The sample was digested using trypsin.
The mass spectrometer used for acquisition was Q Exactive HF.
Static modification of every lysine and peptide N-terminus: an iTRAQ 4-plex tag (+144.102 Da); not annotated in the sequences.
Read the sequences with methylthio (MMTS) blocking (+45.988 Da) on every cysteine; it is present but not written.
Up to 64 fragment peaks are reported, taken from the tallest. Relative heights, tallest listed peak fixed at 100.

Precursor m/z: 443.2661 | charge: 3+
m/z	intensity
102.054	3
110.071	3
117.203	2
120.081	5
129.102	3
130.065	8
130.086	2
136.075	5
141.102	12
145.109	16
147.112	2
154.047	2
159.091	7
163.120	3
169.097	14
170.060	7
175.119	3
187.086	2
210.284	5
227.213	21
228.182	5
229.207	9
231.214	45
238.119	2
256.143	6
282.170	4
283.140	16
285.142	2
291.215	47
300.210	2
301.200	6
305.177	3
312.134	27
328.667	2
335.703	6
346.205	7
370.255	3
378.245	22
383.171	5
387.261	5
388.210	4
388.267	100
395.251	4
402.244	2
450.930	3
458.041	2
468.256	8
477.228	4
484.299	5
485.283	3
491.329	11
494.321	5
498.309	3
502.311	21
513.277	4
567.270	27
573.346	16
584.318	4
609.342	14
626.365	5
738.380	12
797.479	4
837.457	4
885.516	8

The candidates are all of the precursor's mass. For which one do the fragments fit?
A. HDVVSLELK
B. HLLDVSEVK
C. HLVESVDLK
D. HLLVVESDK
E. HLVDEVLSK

Selected: E, HLVDEVLSK. How many b and y ions does each candidate match? 2 for A, 3 for B, 4 for C, 3 for D and 10 for E.

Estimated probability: 0.99
Annotation: 102.054 immonium E | 110.071 immonium H | 145.109 tag ion | 282.170 b1+ | 291.215 y1+ | 305.177 b4++ | 378.245 y2+ | 395.251 b2+ | 491.329 y3+ | 494.321 b3+ | 609.342 b4+ | 738.380 b5+ | 837.457 b6+